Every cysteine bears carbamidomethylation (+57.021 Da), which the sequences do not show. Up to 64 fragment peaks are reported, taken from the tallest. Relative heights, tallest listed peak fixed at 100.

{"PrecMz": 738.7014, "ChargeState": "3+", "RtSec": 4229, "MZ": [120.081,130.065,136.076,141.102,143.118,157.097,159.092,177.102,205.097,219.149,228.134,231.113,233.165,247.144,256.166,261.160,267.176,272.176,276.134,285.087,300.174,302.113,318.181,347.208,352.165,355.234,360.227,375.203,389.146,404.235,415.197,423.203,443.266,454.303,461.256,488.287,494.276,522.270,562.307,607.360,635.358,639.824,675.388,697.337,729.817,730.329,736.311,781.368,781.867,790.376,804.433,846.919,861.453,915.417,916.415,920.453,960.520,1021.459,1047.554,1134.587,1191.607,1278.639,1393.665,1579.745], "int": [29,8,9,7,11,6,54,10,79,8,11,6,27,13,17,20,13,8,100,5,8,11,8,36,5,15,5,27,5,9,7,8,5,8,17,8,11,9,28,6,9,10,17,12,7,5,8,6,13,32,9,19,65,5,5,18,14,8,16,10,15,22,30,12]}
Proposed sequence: FGAVFLWDSGSSVGEITGHNK[Label:13C(6)] (almost certain, 99%)
Modified residues: a heavy SILAC label on K21; Mass error: -1.1 ppm; Cleavages seen: 18 of 20; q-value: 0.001; Protein match: WD repeat-containing protein 1 (WDR1, O75083); Protein positions: 127-147; Species: Homo sapiens; Measured neutral mass: 2213.082 Da
Peaks accounted for:
276.134	b3
205.097	b2
861.453	y8
159.092	imm W
347.208	a4
790.376	y15(2+)
1393.665	y14
120.081	imm F
562.307	y5
375.203	b4
233.165	int. FL-CO
1278.639	y13
261.160	int. FL
846.919	y16(2+)
920.453	y17(2+)
461.256	y4
675.388	y6
1047.554	y10
1191.607	y12
960.520	y9
247.144	int. VF
267.176	y2
781.867	y15-NH3(2+)
1579.745	y15
697.337	y14(2+)
302.113	int. WD
494.276	a5
228.134	int. GAV
177.102	a2
639.824	y13(2+)
1134.587	y11
522.270	b5
804.433	y7
404.235	y3
635.358	b6
219.149	int. VF-CO
272.176	int. LW-CO
300.174	int. LW
318.181	int. AVF
415.197	int. LWD
607.360	a6
781.368	y15-H2O(2+)
157.097	int. VG
389.146	int. WDS
360.227	int. VFL

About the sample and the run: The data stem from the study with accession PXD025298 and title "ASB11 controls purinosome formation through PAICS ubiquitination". In terms of species, the sample is from Homo sapiens. The study asks how the E3 ligase adaptor ASB11 controls purinosome formation through ubiquitination of the purine synthesis enzyme PAICS. Cells overexpressing ASB11 (heavy SILAC) or an empty vector (light SILAC) were treated with MG132 and mixed, and ubiquitinated peptides were enriched to map ASB11 substrates. The sample: material: kidney cells; treatment: proteasome inhibitor MG132; dose: 1 mM; time: 16 hours; medium: SILAC DMEM with 10% dialyzed fetal bovine serum; extract: K-ε-GG ubiquitin remnant peptide enrichment; method: SILAC (heavy Arg10/Lys6 vs light), Orbitrap Elite; silac mix: ASB11 overexpression (heavy) vs empty vector (light). Proteins were cut into peptides with trypsin. The fragmentation method was HCD.